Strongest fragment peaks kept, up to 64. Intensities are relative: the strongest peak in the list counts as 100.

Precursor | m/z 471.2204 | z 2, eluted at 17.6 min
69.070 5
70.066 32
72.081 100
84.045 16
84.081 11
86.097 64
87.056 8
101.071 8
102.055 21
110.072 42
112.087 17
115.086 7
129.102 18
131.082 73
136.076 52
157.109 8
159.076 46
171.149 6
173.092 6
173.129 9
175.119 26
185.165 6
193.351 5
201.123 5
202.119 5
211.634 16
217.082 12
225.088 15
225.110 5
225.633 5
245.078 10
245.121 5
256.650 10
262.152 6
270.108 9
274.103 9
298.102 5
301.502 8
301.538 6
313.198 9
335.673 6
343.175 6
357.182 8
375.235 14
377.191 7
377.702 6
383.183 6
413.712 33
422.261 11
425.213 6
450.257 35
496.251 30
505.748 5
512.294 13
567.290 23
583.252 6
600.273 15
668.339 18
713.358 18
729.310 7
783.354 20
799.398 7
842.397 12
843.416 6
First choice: SADTAASYR - 0.99
Modified residues: none | Calculated monoisotopic mass: 940.4250 Da | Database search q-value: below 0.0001 | Measured neutral mass: 940.426 Da | Order not fixed by the main ion series: S1-A2, S7-Y8
Peak labels:
69.070 5 ?
70.066 32 ?
72.081 100 ?
84.045 16 ?
84.081 11 ?
86.097 64 ?
87.056 8 ?
101.071 8 ?
102.055 21 ?
110.072 42 ?
112.087 17 imm(R-NH3)
115.086 7 ?
129.102 18 ?
131.082 73 a2
136.076 52 imm(Y)
157.109 8 y1-H2O
159.076 46 b2
171.149 6 ?
173.092 6 ?
173.129 9 ?
175.119 26 y1
185.165 6 ?
193.351 5 ?
201.123 5 ?
202.119 5 ?
211.634 16 ?
217.082 12 ?
225.088 15 ?
225.110 5 ?
225.633 5 ?
245.078 10 ?
245.121 5 ?
256.650 10 ?
262.152 6 ?
270.108 9 ?
274.103 9 b3
298.102 5 ?
301.502 8 ?
301.538 6 ?
313.198 9 ?
335.673 6 ?
343.175 6 ?
357.182 8 ?
375.235 14 ?
377.191 7 ?
377.702 6 ?
383.183 6 y7-H2O²⁺
413.712 33 ?
422.261 11 ?
425.213 6 y3
450.257 35 ?
496.251 30 y4
505.748 5 ?
512.294 13 ?
567.290 23 y5
583.252 6 ?
600.273 15 ?
668.339 18 y6
713.358 18 ?
729.310 7 ?
783.354 20 y7
799.398 7 ?
842.397 12 ?
843.416 6 ?

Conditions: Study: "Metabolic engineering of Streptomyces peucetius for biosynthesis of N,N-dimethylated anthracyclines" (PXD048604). Origin (species): Streptomyces peucetius subsp. caesius. Protease: trypsin. Measured on Q Exactive HF (HCD).